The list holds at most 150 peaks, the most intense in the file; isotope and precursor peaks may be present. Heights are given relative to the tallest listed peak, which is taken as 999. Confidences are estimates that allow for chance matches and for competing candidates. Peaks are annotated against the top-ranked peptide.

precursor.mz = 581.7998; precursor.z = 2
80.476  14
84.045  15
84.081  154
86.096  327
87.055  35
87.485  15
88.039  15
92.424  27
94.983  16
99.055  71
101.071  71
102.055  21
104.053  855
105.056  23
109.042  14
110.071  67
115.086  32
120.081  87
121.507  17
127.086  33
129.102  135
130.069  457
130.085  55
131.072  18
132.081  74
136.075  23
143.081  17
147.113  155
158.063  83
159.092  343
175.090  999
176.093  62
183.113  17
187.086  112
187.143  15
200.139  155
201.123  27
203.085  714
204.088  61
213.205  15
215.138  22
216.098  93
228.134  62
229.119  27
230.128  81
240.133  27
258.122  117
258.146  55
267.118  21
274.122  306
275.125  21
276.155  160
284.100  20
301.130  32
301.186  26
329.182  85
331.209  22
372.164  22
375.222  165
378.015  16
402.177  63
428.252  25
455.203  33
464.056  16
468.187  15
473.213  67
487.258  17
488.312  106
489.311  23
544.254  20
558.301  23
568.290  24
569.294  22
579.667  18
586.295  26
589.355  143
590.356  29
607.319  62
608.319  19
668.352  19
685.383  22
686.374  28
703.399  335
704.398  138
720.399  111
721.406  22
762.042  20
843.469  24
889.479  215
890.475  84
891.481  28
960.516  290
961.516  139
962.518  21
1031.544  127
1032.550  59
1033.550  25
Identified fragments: 147.113 -> y1, 276.155 -> y2, 375.222 -> y3, 488.312 -> y4, 589.355 -> y5, 703.399 -> y6, 889.479 -> y7, 960.516 -> y8, 1031.544 -> y9, 203.085 -> b2, 274.122 -> b3, 129.102 -> y1-H2O, 130.085 -> y1-NH3, 258.146 -> y2-H2O, 685.383 -> y6-H2O, 686.374 -> y6-NH3, 175.090 -> a2, 115.086 -> internal AA-CO, 143.081 -> internal AA, 187.143 -> internal TL-CO, 201.123 -> internal VE-CO, 215.138 -> internal TL, 216.098 -> internal NT, 229.119 -> internal VE, 230.128 -> internal AW-CO, 258.122 -> internal AW, 301.130 -> internal WN, 329.182 -> internal NTL, 372.164 -> internal AWN, 402.177 -> internal WNT, 428.252 -> internal NTLV, 473.213 -> internal AWNT, 84.045 -> imm E-H2O, 84.081 -> imm K-NH3, 86.096 -> imm L/I, 87.055 -> imm N, 102.055 -> imm E, 104.053 -> imm M, 159.092 -> imm W, 105.056 -> imm M isotope, 176.093 -> a2 isotope, 204.088 -> b2 isotope, 275.125 -> b3 isotope, 489.311 -> y4 isotope, 590.356 -> y5 isotope, 704.398 -> y6 isotope, 890.475 -> y7 isotope, 891.481 -> y7 2nd isotope, 961.516 -> y8 isotope, 962.518 -> y8 2nd isotope, 1032.550 -> y9 isotope, 1033.550 -> y9 2nd isotope
Candidates, best first:
* MAAWNTLVEK	99%
Calculated mass: 1161.5852 Da; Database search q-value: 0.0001; Observed mass: 1161.585 Da; Residues whose order the peaks leave open: none

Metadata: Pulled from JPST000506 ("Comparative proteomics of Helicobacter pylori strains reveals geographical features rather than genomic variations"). The proteins were cleaved with trypsin.